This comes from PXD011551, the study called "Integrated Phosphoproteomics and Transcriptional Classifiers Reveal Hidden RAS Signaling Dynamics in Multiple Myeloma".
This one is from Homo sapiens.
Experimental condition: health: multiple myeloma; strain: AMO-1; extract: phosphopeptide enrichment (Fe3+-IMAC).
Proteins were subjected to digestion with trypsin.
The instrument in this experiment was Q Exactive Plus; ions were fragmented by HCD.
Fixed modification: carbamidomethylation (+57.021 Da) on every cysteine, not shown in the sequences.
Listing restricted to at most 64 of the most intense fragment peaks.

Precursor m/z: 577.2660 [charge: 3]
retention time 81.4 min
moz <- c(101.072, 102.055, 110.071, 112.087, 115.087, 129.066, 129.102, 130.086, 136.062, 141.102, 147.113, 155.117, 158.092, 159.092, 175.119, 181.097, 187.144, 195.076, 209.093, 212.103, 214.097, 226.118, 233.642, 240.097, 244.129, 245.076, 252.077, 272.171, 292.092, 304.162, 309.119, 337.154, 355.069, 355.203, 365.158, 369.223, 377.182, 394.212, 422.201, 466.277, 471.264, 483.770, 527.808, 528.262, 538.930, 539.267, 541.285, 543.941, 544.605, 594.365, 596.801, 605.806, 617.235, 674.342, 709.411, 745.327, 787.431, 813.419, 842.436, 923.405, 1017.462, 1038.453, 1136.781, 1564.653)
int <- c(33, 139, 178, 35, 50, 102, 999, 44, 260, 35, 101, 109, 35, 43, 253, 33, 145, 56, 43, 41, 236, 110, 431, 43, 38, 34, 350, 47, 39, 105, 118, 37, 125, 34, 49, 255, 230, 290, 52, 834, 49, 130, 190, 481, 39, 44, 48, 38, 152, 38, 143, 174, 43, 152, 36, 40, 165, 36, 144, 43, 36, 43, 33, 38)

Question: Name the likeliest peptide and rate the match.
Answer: (-17.03)-QQS(+79.97)IEDKEDKPPPR 99%

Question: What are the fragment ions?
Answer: Q immonium 101.072 | E immonium 102.055 | R-NH3 immonium 112.087 | y1-NH3 158.092 | y1 175.119 | a2 212.103 | y4++ 233.642 | b2 240.097 | y2 272.171 | b3-H3PO4 309.119 | y6++ 355.203 | y3 369.223 | b4-H3PO4 422.201 | y4 466.277 | y8++ 483.770 | y9++ 541.285 | prec-H3PO4+++ 544.605 | y5 594.365 | y10-H2O++ 596.801 | y10++ 605.806 | b8-H3PO4 923.405

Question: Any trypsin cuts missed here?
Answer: Missed cleavage count: 1; located after K7.

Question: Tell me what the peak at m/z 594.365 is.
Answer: m/z: 594.365 | Ion: y5 | Description: the last 5 residues (KPPPR), charge 1+

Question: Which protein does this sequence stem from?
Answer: Protein PRRC2B (PRRC2B, Q5JSZ5), residues 478 to 491.